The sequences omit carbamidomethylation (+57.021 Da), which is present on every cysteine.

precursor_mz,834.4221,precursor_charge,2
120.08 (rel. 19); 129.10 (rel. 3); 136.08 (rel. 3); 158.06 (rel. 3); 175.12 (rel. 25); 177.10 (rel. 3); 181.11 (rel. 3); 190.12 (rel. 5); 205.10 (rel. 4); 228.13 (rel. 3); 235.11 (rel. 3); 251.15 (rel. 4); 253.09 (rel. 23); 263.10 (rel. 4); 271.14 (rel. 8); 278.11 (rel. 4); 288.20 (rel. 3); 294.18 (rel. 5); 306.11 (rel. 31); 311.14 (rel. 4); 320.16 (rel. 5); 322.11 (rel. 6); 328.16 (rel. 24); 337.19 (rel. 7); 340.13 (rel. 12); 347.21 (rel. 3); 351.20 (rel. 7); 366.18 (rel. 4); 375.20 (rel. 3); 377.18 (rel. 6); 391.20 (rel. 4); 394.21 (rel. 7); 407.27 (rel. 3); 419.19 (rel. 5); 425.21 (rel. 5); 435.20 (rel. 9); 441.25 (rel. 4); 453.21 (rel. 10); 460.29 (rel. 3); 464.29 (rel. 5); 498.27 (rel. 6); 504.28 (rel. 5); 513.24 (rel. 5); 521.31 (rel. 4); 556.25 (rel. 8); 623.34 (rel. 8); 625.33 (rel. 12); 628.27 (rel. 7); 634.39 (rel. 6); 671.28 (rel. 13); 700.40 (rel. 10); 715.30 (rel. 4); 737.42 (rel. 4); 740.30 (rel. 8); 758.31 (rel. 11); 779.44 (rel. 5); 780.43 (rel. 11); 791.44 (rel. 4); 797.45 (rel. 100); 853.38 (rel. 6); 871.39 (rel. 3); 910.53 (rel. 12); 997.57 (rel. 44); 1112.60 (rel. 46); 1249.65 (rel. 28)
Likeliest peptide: (carb)-DFIHDSLPPVLTDR 0.99
Mods: carbamylation on the N-terminus; Chemical formula: C74H114N20O24; Protein's organism: Homo sapiens; Observed mass: 1666.830 Da
Ion assignments: {"175.12": "y1 +R", "391.20": "y3 +TD", "504.28": "y4 +L", "700.40": "y6 +PV", "797.45": "y7 +P", "910.53": "y8 +L", "997.57": "y9 +S", "1112.60": "y10 +D", "1249.65": "y11 +H", "625.33": "y11^2+", "306.11": "b2 +(carb)-DF", "419.19": "b3 +I", "556.25": "b4 +H", "671.28": "b5 +D", "758.31": "b6 +S", "871.39": "b7 +L", "779.44": "y7-18", "780.43": "y7-17", "740.30": "b6-18", "853.38": "b7-18", "278.11": "a2", "251.15": "internal IH", "253.09": "internal HD", "294.18": "internal PPV", "322.11": "internal HDS-18", "340.13": "internal HDS", "366.18": "internal IHD", "407.27": "internal LPPV", "453.21": "internal IHDS", "513.24": "internal FIHD", "623.34": "internal PPVLTD", "120.08": "imm(F)"}

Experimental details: The material is from Homo sapiens. Conditions of this sample: clinical group: histologically normal; time: adult; material: CD4+ T cells; extract: basic reversed-phase peptide fractionation; method: basic reversed-phase fractionation, LTQ Orbitrap Elite; fraction: 11. Proteins were cut into peptides with trypsin. How were the ions fragmented? By HCD.